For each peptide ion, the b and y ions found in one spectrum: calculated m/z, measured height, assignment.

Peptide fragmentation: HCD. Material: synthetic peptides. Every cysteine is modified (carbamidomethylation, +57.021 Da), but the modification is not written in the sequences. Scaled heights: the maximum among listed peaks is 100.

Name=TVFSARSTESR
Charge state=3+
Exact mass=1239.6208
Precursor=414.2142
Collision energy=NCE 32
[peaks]
> 175.119 6% <y1>
> 201.123 9% <b2>
> 262.151 24% <y2>
> 403.709 3% <y7 2+>
> 447.225 15% <y8 2+>
> 492.241 2% <y4>
> 520.760 100% <y9 2+>
> 570.294 7% <y10 2+>
> 579.273 6% <y5>

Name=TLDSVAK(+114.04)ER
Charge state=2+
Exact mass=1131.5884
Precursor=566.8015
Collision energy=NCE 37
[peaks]
> 175.119 12% <y1>
> 215.139 22% <b2>
> 304.162 6% <y2>
> 330.166 9% <b3>
> 417.198 3% <b4>
> 546.299 13% <y3>
> 617.337 55% <y4>
> 716.405 18% <y5>
> 803.437 44% <y6>
> 918.464 100% <y7>
> 1031.548 3% <y8>

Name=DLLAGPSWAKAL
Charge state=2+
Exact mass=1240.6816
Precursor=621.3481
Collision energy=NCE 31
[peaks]
> 132.102 7% <y1>
> 203.139 8% <y2>
> 229.118 100% <b2>
> 331.234 21% <y3>
> 342.202 48% <b3>
> 386.721 9% <y7 2+>
> 402.271 13% <y4>
> 413.239 7% <b4>
> 415.232 7% <y8 2+>
> 450.751 1% <y9 2+>
> 470.261 5% <b5>
> 507.293 3% <y10 2+>
> 588.350 8% <y5>
> 675.382 5% <y6>
> 772.435 26% <y7>
> 829.457 60% <y8>
> 900.494 63% <y9>
> 911.462 3% <b9>
> 1013.578 18% <y10>
> 1110.594 5% <b11>

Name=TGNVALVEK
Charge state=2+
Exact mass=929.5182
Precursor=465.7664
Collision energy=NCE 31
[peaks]
> 147.113 21% <y1>
> 159.076 52% <b2>
> 273.119 55% <b3>
> 276.155 43% <y2>
> 372.188 8% <b4>
> 375.224 46% <y3>
> 443.225 4% <b5>
> 488.308 41% <y4>
> 556.309 2% <b6>
> 559.345 100% <y5>
> 655.377 1% <b7>
> 658.413 38% <y6>
> 772.456 35% <y7>
> 829.478 30% <y8>

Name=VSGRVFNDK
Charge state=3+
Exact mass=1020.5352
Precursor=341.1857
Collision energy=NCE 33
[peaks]
> 147.113 100% <y1>
> 187.108 6% <b2>
> 244.129 24% <b3>
> 262.140 65% <y2>
> 376.183 20% <y3>
> 400.230 35% <b4>
> 418.225 16% <y7 2+>
> 461.741 83% <y8 2+>
> 523.251 21% <y4>
> 622.320 11% <y5>

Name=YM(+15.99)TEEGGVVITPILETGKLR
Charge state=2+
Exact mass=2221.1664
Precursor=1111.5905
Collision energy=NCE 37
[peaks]
> 175.119 27% <y1>
> 288.203 7% <y2>
> 311.106 38% <b2>
> 412.154 8% <b3>
> 473.319 12% <y4>
> 541.196 8% <b4>
> 574.367 35% <y5>
> 703.410 11% <y6>
> 816.494 17% <y7>
> 1026.631 100% <y9>
> 1127.678 53% <y10>
> 1240.762 75% <y11>
> 1339.831 69% <y12>
> 1438.899 13% <y13>
> 1495.921 16% <y14>
> 1552.942 34% <y15>
> 1681.985 12% <y16>

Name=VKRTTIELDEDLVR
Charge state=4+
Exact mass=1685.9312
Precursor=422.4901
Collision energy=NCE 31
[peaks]
> 175.119 82% <y1>
> 194.139 5% <y3 2+>
> 274.187 100% <y2>
> 350.229 11% <b6 2+>
> 384.272 3% <b3>
> 387.271 68% <y3>
> 414.751 33% <b7 2+>
> 471.293 26% <b8 2+>
> 502.298 60% <y4>
> 528.806 70% <b9 2+>
> 586.367 8% <b5>
> 593.327 8% <b10 2+>
> 631.341 14% <y5>
> 650.841 15% <b11 2+>
> 699.451 15% <b6>
> 746.368 5% <y6>
> 828.494 24% <b7>
> 941.578 4% <b8>

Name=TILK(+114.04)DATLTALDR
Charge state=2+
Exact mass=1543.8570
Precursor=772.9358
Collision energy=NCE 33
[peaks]
> 175.119 17% <y1>
> 215.139 38% <b2>
> 290.146 6% <y2>
> 328.223 7% <b3>
> 403.230 6% <y3>
> 474.267 11% <y4>
> 570.361 5% <b4>
> 575.315 23% <y5>
> 609.328 22% <y10 2+>
> 628.366 1% <b11 2+>
> 665.870 33% <y11 2+>
> 685.388 3% <b5>
> 688.399 18% <y6>
> 722.412 2% <y12 2+>
> 756.425 4% <b6>
> 789.446 29% <y7>
> 857.473 2% <b7>
> 860.484 43% <y8>
> 970.557 1% <b8>
> 975.511 100% <y9>
> 1217.648 35% <y10>
> 1330.733 27% <y11>

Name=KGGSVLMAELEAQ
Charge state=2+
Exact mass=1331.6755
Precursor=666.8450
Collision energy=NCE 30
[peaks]
> 147.076 100% <y1>
> 218.114 49% <y2>
> 347.156 4% <y3>
> 372.707 3% <b8 2+>
> 429.246 7% <b5>
> 437.229 6% <b9 2+>
> 493.771 5% <b10 2+>
> 542.330 9% <b6>
> 558.292 5% <b11 2+>
> 589.283 1% <y5>
> 660.320 2% <y6>
> 673.370 13% <b7>
> 744.407 12% <b8>
> 873.450 38% <b9>
> 986.534 20% <b10>
> 1003.513 1% <y9>
> 1115.577 26% <b11>
> 1186.614 22% <b12>

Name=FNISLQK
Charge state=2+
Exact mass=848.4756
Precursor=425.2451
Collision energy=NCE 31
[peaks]
> 147.113 41% <y1>
> 262.119 100% <b2>
> 275.171 43% <y2>
> 388.255 33% <y3>
> 462.235 5% <b4>
> 475.287 92% <y4>
> 588.372 75% <y5>
> 702.414 60% <y6>

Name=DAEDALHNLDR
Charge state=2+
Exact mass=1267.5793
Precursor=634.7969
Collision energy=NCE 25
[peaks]
> 175.119 51% <y1>
> 187.071 21% <b2>
> 290.146 9% <y2>
> 316.114 15% <b3>
> 327.670 9% <y5 2+>
> 384.212 5% <y6 2+>
> 403.230 9% <y3>
> 419.730 24% <y7 2+>
> 431.141 20% <b4>
> 477.244 29% <y8 2+>
> 502.178 41% <b5>
> 517.273 47% <y4>
> 541.765 41% <y9 2+>
> 577.283 53% <y10 2+>
> 615.262 21% <b6>
> 654.332 100% <y5>
> 752.321 23% <b7>
> 767.416 38% <y6>
> 838.453 21% <y7>
> 866.364 8% <b8>
> 953.480 22% <y8>
> 979.448 10% <b9>
> 1082.522 6% <y9>
> 1094.475 29% <b10>

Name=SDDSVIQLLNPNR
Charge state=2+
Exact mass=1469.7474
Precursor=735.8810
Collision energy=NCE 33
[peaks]
> 175.119 13% <y1>
> 203.066 25% <b2>
> 289.162 3% <y2>
> 318.093 29% <b3>
> 386.215 64% <y3>
> 405.125 29% <b4>
> 500.258 80% <y4>
> 504.194 24% <b5>
> 613.342 57% <y5>
> 617.278 7% <b6>
> 726.426 51% <y6>
> 745.336 6% <b7>
> 854.484 86% <y7>
> 858.420 7% <b8>
> 967.568 100% <y8>
> 971.504 2% <b9>
> 1066.637 14% <y9>
> 1153.669 5% <y10>
> 1268.696 3% <y11>

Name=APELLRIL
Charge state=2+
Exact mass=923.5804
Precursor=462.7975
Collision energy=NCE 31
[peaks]
> 132.102 2% <y1>
> 169.097 18% <b2>
> 245.186 3% <y2>
> 298.140 10% <b3>
> 340.708 3% <b6 2+>
> 401.287 13% <y3>
> 411.224 1% <b4>
> 427.279 97% <y7 2+>
> 514.371 36% <y4>
> 627.455 75% <y5>
> 680.409 2% <b6>
> 756.498 100% <y6>
> 853.551 16% <y7>